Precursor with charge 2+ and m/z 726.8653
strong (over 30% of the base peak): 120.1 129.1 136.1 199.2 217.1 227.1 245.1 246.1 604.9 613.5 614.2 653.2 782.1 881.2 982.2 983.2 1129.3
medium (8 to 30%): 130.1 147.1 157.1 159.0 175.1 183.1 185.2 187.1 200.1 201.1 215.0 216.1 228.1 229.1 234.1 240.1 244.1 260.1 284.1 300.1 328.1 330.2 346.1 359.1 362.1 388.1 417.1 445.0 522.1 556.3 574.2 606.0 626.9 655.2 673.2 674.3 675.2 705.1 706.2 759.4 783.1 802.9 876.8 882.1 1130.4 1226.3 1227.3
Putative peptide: LLPFTVEMC(+57.02)QSK
Confidence: 99%
Other candidates: nothing close
PTMs: carbamidomethylation on C9; Chemical formula: C64H105N15O19S2; Calculated mass: 1451.7153 Da; Explained intensity: 41%; Cleavages seen: 10 of 11
Explained peaks:
m/z 982.2: y8
m/z 613.5: y10^2+
m/z 199.2: a2
m/z 782.1: y6
m/z 653.2: y5
m/z 983.2: y8 M+1
m/z 1129.3: y9
m/z 227.1: b2
m/z 120.1: immonium F
m/z 881.2: y7
m/z 522.1: y4
m/z 1226.3: y10
m/z 147.1: y1
m/z 234.1: y2
m/z 882.1: y7 M+1
m/z 1227.3: y10 M+1
m/z 362.1: y3
m/z 1130.4: y9 M+1
m/z 783.1: y6 M+1

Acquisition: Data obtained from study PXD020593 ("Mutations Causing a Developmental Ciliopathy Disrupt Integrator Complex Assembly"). Organisms in this study: Drosophila melanogaster and Homo sapiens. Experimental condition: strain: S2. Cleavage enzyme: trypsin. Data were collected on Orbitrap Fusion. Fragments were measured at unit resolution, so match them within 0.5 m/z.